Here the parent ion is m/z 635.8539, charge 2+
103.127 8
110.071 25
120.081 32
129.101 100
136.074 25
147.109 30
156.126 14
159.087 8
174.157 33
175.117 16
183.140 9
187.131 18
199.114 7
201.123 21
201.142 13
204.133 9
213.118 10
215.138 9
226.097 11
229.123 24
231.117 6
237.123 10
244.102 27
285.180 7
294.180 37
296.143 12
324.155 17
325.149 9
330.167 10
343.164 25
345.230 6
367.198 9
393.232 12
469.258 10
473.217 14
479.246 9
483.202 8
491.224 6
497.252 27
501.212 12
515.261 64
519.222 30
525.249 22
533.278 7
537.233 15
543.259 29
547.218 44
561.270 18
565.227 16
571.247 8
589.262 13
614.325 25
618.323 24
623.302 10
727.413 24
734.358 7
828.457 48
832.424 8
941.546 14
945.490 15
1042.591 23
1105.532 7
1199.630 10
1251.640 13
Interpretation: VETLTLVPQDR
Match probability: 99%
Precursor error: +0.3 ppm; Bonds covered: 7 of 10; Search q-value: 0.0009; Precursor neutral mass: 1269.693 Da; Order not fixed by the main ion series: V1-E2, P8-D10
Peak identities:
103.127 8 unassigned
110.071 25 unassigned
120.081 32 unassigned
129.101 100 unassigned
136.074 25 unassigned
147.109 30 unassigned
156.126 14 unassigned
159.087 8 unassigned
174.157 33 unassigned
175.117 16 y1
183.140 9 unassigned
187.131 18 unassigned
199.114 7 unassigned
201.123 21 a2
201.142 13 unassigned
204.133 9 unassigned
213.118 10 unassigned
215.138 9 unassigned
226.097 11 unassigned
229.123 24 unassigned
231.117 6 unassigned
237.123 10 unassigned
244.102 27 unassigned
285.180 7 unassigned
294.180 37 unassigned
296.143 12 unassigned
324.155 17 unassigned
325.149 9 unassigned
330.167 10 b3
343.164 25 unassigned
345.230 6 unassigned
367.198 9 unassigned
393.232 12 unassigned
469.258 10 unassigned
473.217 14 unassigned
479.246 9 unassigned
483.202 8 unassigned
491.224 6 unassigned
497.252 27 y4-H2O
501.212 12 unassigned
515.261 64 y4
519.222 30 unassigned
525.249 22 unassigned
533.278 7 unassigned
537.233 15 unassigned
543.259 29 unassigned
547.218 44 unassigned
561.270 18 unassigned
565.227 16 unassigned
571.247 8 unassigned
589.262 13 unassigned
614.325 25 y5
618.323 24 unassigned
623.302 10 unassigned
727.413 24 y6
734.358 7 unassigned
828.457 48 y7
832.424 8 unassigned
941.546 14 y8
945.490 15 unassigned
1042.591 23 y9
1105.532 7 unassigned
1199.630 10 unassigned
1251.640 13 unassigned

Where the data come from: Protease for the digest: trypsin.